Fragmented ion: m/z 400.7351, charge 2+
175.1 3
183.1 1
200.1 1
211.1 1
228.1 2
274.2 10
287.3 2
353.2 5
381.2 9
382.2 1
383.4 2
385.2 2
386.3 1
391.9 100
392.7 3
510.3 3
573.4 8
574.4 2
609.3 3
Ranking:
1. QVGLEVR, probability 95%
Molecular formula: C34H61N11O11; Calculated mass: 799.4552 Da; Precursor mass error: +0.6 ppm
Ions assigned: 175.1: y1, 274.2: y2, 287.3: y5++, 381.2: b4-NH3, 382.2: b4-NH3 13C, 385.2: y3-H2O, 391.9: p-H2O++, 510.3: b5-NH3, 573.4: y5, 574.4: y5 13C, 609.3: b6-NH3

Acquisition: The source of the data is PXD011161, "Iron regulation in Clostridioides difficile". Origin (species): Clostridioides difficile 050-P50-2011. Experimental condition: material: cells (cytoplasmic proteome); genotype: wild type; treatment: low iron; dose: 0.2 µM iron; time: exponential growth phase; medium: Clostridium difficile minimal medium (CDMM). The protease used was trypsin. The mass spectrometer used was LTQ Orbitrap Elite, with CID as the fragmentation method. Fragments were measured at unit resolution, so match them within 0.5 m/z.